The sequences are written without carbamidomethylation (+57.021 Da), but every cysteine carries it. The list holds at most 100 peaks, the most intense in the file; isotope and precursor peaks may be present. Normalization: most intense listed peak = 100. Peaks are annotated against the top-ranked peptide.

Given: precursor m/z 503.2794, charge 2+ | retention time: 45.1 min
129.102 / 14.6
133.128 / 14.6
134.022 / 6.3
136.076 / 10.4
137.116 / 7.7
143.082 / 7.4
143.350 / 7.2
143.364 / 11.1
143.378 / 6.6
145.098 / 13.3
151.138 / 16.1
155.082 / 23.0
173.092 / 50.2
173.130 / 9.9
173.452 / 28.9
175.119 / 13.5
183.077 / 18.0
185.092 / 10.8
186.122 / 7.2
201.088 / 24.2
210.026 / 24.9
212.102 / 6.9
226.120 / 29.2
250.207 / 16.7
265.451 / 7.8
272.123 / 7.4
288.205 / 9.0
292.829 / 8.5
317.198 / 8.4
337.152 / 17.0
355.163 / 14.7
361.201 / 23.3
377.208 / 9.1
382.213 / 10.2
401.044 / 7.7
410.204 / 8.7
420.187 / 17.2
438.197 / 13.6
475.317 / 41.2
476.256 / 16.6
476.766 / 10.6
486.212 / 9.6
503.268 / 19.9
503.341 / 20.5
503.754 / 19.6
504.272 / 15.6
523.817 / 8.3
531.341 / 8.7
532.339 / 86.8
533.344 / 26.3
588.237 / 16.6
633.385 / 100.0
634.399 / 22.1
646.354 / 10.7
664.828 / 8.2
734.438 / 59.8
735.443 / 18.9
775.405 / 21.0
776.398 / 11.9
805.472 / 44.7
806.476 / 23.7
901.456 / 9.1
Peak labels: 151.138 -> y1, 250.207 -> y2, 475.317 -> y4, 532.339 -> y5, 633.385 -> y6, 317.198 -> y6(2+), 734.438 -> y7, 805.472 -> y8, 201.088 -> b2, 272.123 -> b3, 133.128 -> y1-18, 183.077 -> b2-18, 355.163 -> b4-18, 173.092 -> a2, 143.082 -> AA internal, 155.082 -> GP internal, 226.120 -> PQ internal, 533.344 -> y5 M+1, 735.443 -> y7 M+1, 806.476 -> y8 M+1
Match: EAATTGPQVK(+4.03), 99%
Molecular formula: C42H68[2H]4N12O16
Calculated monoisotopic mass: 1004.5440 Da
Bonds covered: 7 of 9
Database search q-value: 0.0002

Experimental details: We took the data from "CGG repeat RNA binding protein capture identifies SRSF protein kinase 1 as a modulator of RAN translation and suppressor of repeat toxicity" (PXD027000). The biological source of the sample is Homo sapiens. Cleavage enzyme: trypsin. Mass spectrometer: Orbitrap Fusion. Fragmentation method: HCD.